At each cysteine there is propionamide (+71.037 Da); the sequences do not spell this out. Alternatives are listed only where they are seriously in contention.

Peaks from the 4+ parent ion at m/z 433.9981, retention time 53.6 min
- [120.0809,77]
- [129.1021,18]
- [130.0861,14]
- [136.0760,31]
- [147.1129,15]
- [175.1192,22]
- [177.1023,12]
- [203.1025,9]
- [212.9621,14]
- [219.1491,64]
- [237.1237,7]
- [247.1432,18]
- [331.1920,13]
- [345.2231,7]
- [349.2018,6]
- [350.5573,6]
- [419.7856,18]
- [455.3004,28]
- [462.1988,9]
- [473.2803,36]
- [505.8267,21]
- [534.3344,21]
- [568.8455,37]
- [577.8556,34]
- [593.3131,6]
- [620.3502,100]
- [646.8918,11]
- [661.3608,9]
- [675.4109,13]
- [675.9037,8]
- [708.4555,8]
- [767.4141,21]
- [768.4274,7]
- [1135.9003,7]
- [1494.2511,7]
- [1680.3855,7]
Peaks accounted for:
mz,ion
175.1192,y1 +R
419.7856,y7^2+
455.3004,y8^2+ +A
505.8267,y9^2+ +T
534.3344,y10^2+ +G
577.8556,y11^2+ +S
203.1025,b2 +TT
708.4555,y6-NH3
568.8455,y11-H2O^2+
646.8918,y13-H2O^2+
675.4109,y14-H2O^2+
675.9037,y14-NH3^2+
462.1988,b5-H2O
136.0760,Y immonium
Proposed peptide: TTYGGVSGTAIRPIALR - 90%
PTMs: none; Calculated mass: 1731.9632 Da; Precursor error: +0.1 ppm; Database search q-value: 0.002; Residues whose order the peaks leave open: Y3-V6, I11-L16

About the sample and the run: Biological source: Bos taurus. Conditions of this sample: strain: German Holstein; material: kidney cortex and medulla; medium: total mixed ration, 15% crude protein. Digestion was done with trypsin. Note that the instrument was Q Exactive HF.